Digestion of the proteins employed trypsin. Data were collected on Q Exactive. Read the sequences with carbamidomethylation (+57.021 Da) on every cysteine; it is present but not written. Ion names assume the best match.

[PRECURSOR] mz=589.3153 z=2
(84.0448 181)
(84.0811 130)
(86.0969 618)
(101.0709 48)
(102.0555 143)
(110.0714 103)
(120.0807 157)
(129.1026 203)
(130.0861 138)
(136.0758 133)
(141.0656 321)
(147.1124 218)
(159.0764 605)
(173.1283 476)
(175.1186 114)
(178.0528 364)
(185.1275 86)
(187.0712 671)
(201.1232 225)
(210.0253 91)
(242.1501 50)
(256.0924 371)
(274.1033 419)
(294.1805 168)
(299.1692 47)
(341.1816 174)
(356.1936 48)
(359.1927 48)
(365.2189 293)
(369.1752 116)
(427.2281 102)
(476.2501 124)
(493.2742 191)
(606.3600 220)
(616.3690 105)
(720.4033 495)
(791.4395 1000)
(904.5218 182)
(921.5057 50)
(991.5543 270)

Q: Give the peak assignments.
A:
- immonium E-H2O, 84.0448
- immonium K-NH3, 84.0811
- immonium L/I, 86.0969
- immonium Q, 101.0709
- immonium E, 102.0555
- immonium F, 120.0807
- y1-H2O, 129.1026
- y1-NH3, 130.0861
- y1, 147.1124
- a2, 159.0764
- int SL-CO, 173.1283
- int LA, 185.1275
- b2, 187.0712
- int SL, 201.1232
- int LQ, 242.1501
- b3-H2O, 256.0924
- b3, 274.1033
- y2, 294.1805
- int LAN, 299.1692
- int NLQ, 356.1936
- y3, 365.2189
- b4-H2O, 369.1752
- int ANLQ, 427.2281
- y4-NH3, 476.2501
- y4, 493.2742
- y5, 606.3600
- y6, 720.4033
- y7, 791.4395
- y8, 904.5218
- y9, 991.5543

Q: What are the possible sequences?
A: GESLANLQAFK
P(correct): 99%

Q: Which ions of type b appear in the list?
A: b2 and b3.

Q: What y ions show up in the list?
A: y1, y2, y3, y4, y5, y6, y7, y8 and y9.

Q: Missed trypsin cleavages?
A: There are none.